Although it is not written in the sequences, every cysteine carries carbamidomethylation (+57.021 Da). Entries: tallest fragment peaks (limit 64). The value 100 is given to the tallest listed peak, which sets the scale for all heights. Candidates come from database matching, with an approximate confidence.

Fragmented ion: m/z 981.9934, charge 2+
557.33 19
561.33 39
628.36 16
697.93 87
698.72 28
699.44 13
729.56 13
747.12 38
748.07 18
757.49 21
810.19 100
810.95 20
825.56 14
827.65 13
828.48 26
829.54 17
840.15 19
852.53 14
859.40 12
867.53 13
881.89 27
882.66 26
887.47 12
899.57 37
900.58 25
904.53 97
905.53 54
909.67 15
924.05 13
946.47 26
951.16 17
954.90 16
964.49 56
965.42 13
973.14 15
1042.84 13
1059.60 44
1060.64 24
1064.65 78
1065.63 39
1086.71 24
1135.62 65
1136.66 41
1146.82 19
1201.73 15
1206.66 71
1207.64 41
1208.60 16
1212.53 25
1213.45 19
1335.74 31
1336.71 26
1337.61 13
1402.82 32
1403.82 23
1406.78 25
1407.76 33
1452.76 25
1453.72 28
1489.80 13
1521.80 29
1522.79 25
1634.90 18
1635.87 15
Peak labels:
m/z 557.33: b5+
m/z 561.33: y5+
m/z 628.36: b6+
m/z 729.56: a7+
m/z 757.49: b7+
m/z 828.48: b8+
m/z 829.54: b8+ isotope
m/z 899.57: b9+
m/z 900.58: b9+ isotope
m/z 904.53: y8+
m/z 905.53: y8+ isotope
m/z 973.14: prec-H2O++
m/z 1059.60: b10+
m/z 1060.64: b10+ isotope
m/z 1064.65: y9+
m/z 1065.63: y9+ isotope
m/z 1135.62: y10+
m/z 1136.66: y10+ isotope
m/z 1206.66: y11+
m/z 1207.64: y11+ isotope
m/z 1335.74: y12+
m/z 1336.71: y12+ isotope
m/z 1402.82: b13+
m/z 1403.82: b13+ isotope
m/z 1406.78: y13+
m/z 1521.80: y14+
m/z 1522.79: y14+ isotope
m/z 1634.90: y15+
m/z 1635.87: y15+ isotope
Putative peptide: VTKLDAEAACPFVGESLR (prob. 99%)
Chemical formula: C85H139N23O28S
Monoisotopic mass: 1961.9881 Da
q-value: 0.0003
Organism: Chlamydomonas reinhardtii
Precursor neutral mass: 1961.972 Da

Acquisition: The analysed material came from Chlamydomonas reinhardtii. Sample conditions: run type: fraction series; strain: UTEX 2337 (cell wall-less); material: whole cells; extract: nuclear extract (CelLytic PN kit); method: size exclusion fractionation (BioSep-SEC-s4000), Orbitrap Fusion; fraction: 34. Protease: trypsin. Fragment m/z values are accurate only to about 0.5.